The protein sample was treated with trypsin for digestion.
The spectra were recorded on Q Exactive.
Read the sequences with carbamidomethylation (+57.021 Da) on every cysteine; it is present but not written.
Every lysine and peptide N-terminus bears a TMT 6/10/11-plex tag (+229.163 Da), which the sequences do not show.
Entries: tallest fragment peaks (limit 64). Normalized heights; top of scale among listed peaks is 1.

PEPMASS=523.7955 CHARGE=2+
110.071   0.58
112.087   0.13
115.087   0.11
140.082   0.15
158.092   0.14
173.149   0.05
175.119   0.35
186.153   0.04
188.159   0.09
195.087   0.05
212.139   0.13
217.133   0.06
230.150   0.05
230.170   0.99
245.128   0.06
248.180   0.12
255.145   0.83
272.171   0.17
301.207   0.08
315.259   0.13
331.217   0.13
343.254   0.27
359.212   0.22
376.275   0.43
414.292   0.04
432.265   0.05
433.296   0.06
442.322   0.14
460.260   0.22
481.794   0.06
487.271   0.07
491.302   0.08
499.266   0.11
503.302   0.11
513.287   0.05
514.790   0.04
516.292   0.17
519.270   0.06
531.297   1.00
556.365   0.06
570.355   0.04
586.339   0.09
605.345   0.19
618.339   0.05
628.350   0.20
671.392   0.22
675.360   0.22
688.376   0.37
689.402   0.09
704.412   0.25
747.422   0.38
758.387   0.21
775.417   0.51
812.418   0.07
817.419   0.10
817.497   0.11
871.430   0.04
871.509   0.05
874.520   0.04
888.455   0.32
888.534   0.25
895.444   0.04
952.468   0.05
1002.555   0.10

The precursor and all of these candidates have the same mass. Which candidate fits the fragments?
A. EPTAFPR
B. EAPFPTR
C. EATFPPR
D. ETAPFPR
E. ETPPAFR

D, sequence ETAPFPR.

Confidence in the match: almost certain, 99%
Fragment ions: imm. R-NH3 112.087; y1-NH3 158.092; y1 175.119; internal-PF-CO 217.133; whole tag 230.170; internal-PF 245.128; y2-NH3 255.145; y2 272.171; a1 331.217; b1 359.212; a2 432.265; b2 460.260; y4-NH3 499.266; a3 503.302; b3-H2O 513.287; prec-H2O^2 514.790; y4 516.292; b3 531.297; b4 628.350; y6 688.376; a5 747.422; b5 775.417